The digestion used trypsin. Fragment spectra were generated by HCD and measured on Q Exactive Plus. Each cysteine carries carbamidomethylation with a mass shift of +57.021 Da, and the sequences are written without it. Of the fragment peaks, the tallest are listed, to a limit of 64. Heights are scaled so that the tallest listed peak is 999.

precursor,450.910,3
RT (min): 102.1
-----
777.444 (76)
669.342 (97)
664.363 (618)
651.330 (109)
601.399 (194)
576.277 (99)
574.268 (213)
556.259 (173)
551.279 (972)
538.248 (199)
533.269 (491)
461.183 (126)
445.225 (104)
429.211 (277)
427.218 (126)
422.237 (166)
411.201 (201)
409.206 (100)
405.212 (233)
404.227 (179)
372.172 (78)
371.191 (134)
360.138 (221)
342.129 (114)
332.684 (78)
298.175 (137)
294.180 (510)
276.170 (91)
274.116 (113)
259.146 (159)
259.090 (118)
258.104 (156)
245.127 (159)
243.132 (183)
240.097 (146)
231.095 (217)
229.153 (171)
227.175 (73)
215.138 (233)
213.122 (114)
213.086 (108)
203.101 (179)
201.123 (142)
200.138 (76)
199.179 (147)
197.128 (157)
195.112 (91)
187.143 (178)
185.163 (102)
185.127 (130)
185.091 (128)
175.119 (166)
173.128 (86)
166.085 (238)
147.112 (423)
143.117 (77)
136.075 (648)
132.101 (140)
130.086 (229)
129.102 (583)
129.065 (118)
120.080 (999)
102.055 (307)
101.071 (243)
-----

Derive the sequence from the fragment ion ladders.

The precursor ion (m/z 450.910, charge 3+) has a neutral mass of 1349.708 Da.

Series: y; read from: C-terminus; start: water plus a proton (19.018):
y1 147.112: +128.094 = K
y2 294.180: +147.068 = F
y3 422.237: +128.057 = Q
y4 551.279: +129.042 = E
y5 664.363: +113.084 = L/I
y6 777.444: +113.081 = L/I
Delta mass, final y ion to intact peptide (MH+): 573.27 = unidentified residues

With a proton (1.007) as the starting point, the b ladder from the N-terminus reads:
b2 215.138: +214.131 = a gap that could be L/I + T
b4 445.225: +230.087 = a gap that could be E + T
b5 574.268: +129.043 = E

Reading, N- to C-terminus: (214.131 Da)(230.087 Da)ELLEQFK (unresolved stretches are given as masses). L is written for L/I.

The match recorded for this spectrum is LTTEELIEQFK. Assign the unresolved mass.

214.131: LT, 214.132 by calculation
230.087: TE, 230.090 by calculation
Peptide mass: 1349.708 Da (calculated).

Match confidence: confident
Ion assignments: 120.080 is immonium F, 551.279 is y4, 664.363 is y5, 129.102 is y1-H2O, 294.180 is y2, 533.269 is y4-H2O, 147.112 is y1, 102.055 is immonium E, 101.071 is immonium Q, 215.138 is b2, 405.212 is y3-NH3, 130.086 is y1-NH3, 360.138 is internal TEE, 231.095 is internal TE, 574.268 is b5, 243.132 is internal EL, 404.227 is y3-H2O, 203.101 is internal TT, 187.143 is a2, 556.259 is b5-H2O, 422.237 is y3, 197.128 is b2-H2O, 199.179 is internal LI-CO, 298.175 is b3-H2O, 371.191 is internal IEQ, 185.091 is internal TT-H2O, 461.183 is internal TTEE, 427.218 is b4-H2O, 259.090 is internal EE, 342.129 is internal TEE-H2O, 213.086 is internal TE-H2O, 445.225 is b4, 669.342 is b6-H2O, 276.170 is y2-H2O, 372.172 is internal EEL, 332.684 is y5^2, 777.444 is y6, 227.175 is internal LI